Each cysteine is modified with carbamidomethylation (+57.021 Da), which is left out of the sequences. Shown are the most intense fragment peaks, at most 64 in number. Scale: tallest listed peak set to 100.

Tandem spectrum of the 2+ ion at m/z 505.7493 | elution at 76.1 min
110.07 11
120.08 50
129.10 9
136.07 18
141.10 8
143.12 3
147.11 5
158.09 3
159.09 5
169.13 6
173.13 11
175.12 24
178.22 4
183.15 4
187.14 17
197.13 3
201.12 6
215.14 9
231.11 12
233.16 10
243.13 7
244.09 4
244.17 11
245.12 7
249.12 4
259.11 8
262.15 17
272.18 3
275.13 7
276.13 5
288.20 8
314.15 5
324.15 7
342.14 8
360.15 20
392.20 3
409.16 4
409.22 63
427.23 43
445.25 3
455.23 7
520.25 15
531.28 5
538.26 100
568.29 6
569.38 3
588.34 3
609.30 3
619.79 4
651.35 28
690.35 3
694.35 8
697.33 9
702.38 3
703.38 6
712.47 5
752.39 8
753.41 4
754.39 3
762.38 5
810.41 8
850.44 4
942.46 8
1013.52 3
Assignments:
175.12 → y1 +R
262.15 → y2 +S
409.22 → y3 +F
538.26 → y4 +E
651.35 → y5 +L
752.39 → y6 +T
259.11 → b2 +(pyro)-EF
360.15 → b3 +T
158.09 → y1-NH3
245.12 → y2-NH3
392.20 → y3-NH3
520.25 → y4-H2O
342.14 → b3-H2O
455.23 → b4-H2O
231.11 → a2
187.14 → internal TL-CO
197.13 → internal TL-H2O
215.14 → internal TL
243.13 → internal LE
249.12 → internal FT
120.08 → imm F
Candidate peptides:
1. (pyro)-EFTLEFSR | 0.75

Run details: In terms of species, the sample is from Homo sapiens. Conditions of this sample: material: retinal pigment epithelium, organelle-enriched fraction; clinical group: early AMD (Minnesota Grading System stage 2). Peptides were produced with trypsin as the protease. Data were collected on Orbitrap Fusion Lumos.